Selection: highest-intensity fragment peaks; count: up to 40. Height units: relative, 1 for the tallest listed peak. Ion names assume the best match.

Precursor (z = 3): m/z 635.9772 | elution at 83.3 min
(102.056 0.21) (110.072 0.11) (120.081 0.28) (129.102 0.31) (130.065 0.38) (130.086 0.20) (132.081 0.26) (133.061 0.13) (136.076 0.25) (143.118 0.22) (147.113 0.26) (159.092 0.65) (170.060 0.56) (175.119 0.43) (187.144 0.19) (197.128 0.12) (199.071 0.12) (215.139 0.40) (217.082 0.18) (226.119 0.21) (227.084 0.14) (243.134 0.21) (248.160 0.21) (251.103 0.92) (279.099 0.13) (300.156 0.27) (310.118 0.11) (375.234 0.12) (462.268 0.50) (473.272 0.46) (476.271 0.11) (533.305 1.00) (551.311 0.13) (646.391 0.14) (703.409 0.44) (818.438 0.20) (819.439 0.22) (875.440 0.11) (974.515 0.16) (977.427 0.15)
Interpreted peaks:
- y1+ +R, 175.119
- y3+ +TV, 375.234
- y4+ +S, 462.268
- y5+ +A, 533.305
- y6+ +L, 646.391
- y7+ +G, 703.409
- y8+ +D, 818.438
- b2+ +LE, 243.134
- b3+ +G, 300.156
- a2+, 215.139
- imm E, 102.056
- y8+ iso1, 819.439
Proposed peptide: LEGLGSSEADQDGLASTVR with an M+1 precursor (90%)
PTMs: none | Calculated mass: 1903.9123 Da | Bonds covered: 9 of 18 | Organism: Homo sapiens

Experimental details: The sample originates from Homo sapiens. Proteome profiling of primary human endothelial cells and fibroblasts stimulated with interleukin 1-beta, fractionated into secreted, cytoplasmic and nuclear proteins, to define cell type-specific inflammatory signatures. This dataset holds only the nuclear protein fraction of untreated (control) human umbilical vein endothelial cells. The sample: strain: primary human umbilical vein endothelial cells (HUVEC); material: cells; extract: nuclear protein fraction; treatment: untreated control; method: Q Exactive, data-dependent label-free. The digesting enzyme was trypsin. Note that fragmentation was by HCD.